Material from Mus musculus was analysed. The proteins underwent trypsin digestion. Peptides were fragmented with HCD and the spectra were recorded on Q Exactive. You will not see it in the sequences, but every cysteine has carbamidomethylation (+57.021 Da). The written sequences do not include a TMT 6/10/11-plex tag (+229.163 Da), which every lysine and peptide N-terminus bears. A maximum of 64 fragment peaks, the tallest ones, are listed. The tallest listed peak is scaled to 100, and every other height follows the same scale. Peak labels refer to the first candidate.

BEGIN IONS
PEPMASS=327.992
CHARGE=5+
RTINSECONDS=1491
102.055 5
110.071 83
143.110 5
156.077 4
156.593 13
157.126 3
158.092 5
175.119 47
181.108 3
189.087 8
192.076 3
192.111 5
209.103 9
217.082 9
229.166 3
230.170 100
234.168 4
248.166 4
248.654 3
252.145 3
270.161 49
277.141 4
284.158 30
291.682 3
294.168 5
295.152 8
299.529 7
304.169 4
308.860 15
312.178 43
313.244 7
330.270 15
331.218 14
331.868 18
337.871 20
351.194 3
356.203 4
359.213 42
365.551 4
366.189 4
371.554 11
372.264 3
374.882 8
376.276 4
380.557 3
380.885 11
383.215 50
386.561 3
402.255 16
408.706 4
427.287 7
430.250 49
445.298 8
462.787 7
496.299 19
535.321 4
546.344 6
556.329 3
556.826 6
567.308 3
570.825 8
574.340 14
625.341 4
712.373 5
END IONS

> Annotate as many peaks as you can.
175.119: y1
312.178: y2
156.593: y2^2
383.215: y3
192.111: y3^2
496.299: y4
248.654: y4^2
625.341: y5
712.373: y6
535.321: y7^2
359.213: b1
430.250: b2
567.308: b3
284.158: b3^2
462.787: b4^2
308.860: b4^3
337.871: b5^3
570.825: b6^2
380.885: b6^3
158.092: y1-NH3
294.168: y2-H2O
295.152: y2-NH3
366.189: y3-NH3
304.169: y5-H2O^2
331.218: a1
402.255: a2
181.108: internal-AH-CO
189.087: internal-SE-CO
209.103: internal-AH
217.082: internal-SE
427.287: internal-KS-H2O
445.298: internal-KS
556.329: internal-KSE-H2O
574.340: internal-KSE
102.055: immonium E
110.071: immonium H
230.170: intact tag

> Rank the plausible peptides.
EAHKSEIAHR
P(correct): 0.99

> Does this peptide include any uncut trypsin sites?
Missed cleavages: 1; C-terminal to K4.

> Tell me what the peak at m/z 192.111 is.
At m/z 192.111 the ion is y3^2, which denotes the last 3 residues (AHR), charge 2+.

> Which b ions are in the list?
b1, b2, b3, b4, b5 and b6.

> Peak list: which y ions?
y1, y2, y3, y4, y5, y6 and y7.